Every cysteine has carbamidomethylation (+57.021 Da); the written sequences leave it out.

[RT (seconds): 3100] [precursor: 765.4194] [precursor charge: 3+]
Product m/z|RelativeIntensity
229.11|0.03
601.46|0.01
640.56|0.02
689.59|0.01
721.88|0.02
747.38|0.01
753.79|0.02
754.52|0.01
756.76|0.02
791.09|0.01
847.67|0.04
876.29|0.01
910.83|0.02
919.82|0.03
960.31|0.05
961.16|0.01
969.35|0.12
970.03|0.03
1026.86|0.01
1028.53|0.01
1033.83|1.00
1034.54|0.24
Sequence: TQLEHILLRPDTYIGSVEPL [very likely, 90%]
PTMs: none | Molecular formula: C104H168N26O32 | Matched intensity: 70% | Cleavages seen: 4 of 19 | Neutral mass: 2293.236 Da | Termini: one end was not made by the enzyme | Order not shown by the fragments: T1-I14, G15-S16, P19-L20
Annotated peaks: 229.11 is y2 | 847.67 is b14++ | 919.82 is b16++ | 969.35 is b17++ | 1033.83 is b18++

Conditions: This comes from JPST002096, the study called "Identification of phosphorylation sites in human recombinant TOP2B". Species sampled: Homo sapiens. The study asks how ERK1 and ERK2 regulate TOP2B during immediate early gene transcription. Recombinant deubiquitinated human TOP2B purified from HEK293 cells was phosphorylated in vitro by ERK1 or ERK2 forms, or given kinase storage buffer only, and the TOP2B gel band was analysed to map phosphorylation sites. In vitro kinase assay, SDS-PAGE, TOP2B band excised; in-gel reduction (TCEP), alkylation (iodoacetamide), trypsin digestion; nano C18 LC, 60 min gradient; LTQ-Orbitrap Velos Pro, positive mode, top-10 data-dependent CID; Mascot phosphosite search. Sample details: strain: HEK293 (protein source); material: recombinant deubiquitinated TOP2B protein, gel band; method: nano C18 LC-MS/MS, LTQ-Orbitrap Velos Pro, CID top-10. Enzyme used for proteolysis: trypsin. Note that fragmentation was by CID. MS2 resolution: low (0.5 m/z tolerance).